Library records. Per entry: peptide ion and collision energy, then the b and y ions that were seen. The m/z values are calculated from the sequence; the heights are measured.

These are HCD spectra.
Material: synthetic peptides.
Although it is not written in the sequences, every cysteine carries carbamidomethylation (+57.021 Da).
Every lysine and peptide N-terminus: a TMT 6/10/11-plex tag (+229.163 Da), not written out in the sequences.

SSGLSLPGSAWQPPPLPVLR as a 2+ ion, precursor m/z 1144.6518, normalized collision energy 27
	175.119[13%] = y1
	288.203[2%] = y2
	317.202[8%] = b1
	404.234[7%] = b2
	461.256[6%] = b3
	484.324[15%] = y4
	574.340[24%] = b4
	661.372[36%] = b5
	694.461[4%] = y6
	757.928[3%] = y14 2+
	774.456[100%] = b6
	791.514[13%] = y7
	888.567[91%] = y8
	928.530[4%] = b8
	1015.562[6%] = b9
	1086.599[8%] = b10
	1202.704[5%] = y10
	1272.679[6%] = b11
	1400.737[30%] = b12
	1417.795[1%] = y13
	1497.790[2%] = b13
	1514.848[26%] = y14
	1627.932[2%] = y15
	1714.964[3%] = y16

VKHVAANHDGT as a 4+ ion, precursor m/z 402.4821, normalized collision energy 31
	120.066[7%] = y1
	177.087[2%] = y2
	275.190[11%] = b3 3+
	308.213[5%] = b4 3+
	329.239[2%] = b1
	331.892[5%] = b5 3+
	343.752[38%] = b2 2+
	355.571[2%] = b6 3+
	393.585[8%] = b7 3+
	412.281[100%] = b3 2+
	429.173[4%] = y4
	439.271[3%] = b8 3+
	461.816[4%] = b4 2+
	477.614[5%] = b9 3+
	496.621[1%] = b10 3+
	497.334[3%] = b5 2+
	532.853[6%] = b6 2+
	543.216[2%] = y5
	589.874[12%] = b7 2+
	614.253[6%] = y6
	685.290[7%] = y7

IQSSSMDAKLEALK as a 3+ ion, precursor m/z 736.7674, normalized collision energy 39
	343.254[59%] = b1
	376.276[64%] = y1
	471.313[26%] = b2
	489.360[20%] = y2
	558.345[9%] = b3
	560.397[35%] = y3
	580.394[10%] = y6 2+
	615.913[100%] = y7 2+
	645.377[11%] = b4
	673.426[8%] = y8 2+
	689.440[24%] = y4
	703.889[24%] = b9 2+
	732.409[10%] = b5
	738.947[5%] = y9 2+
	760.431[16%] = b10 2+
	782.463[6%] = y10 2+
	802.524[23%] = y5
	824.953[25%] = b11 2+
	825.979[13%] = y11 2+
	860.471[13%] = b12 2+
	863.449[5%] = b6
	869.495[13%] = y12 2+
	917.013[10%] = b13 2+
	933.524[18%] = y13 2+
	978.476[39%] = b7
	1049.513[6%] = b8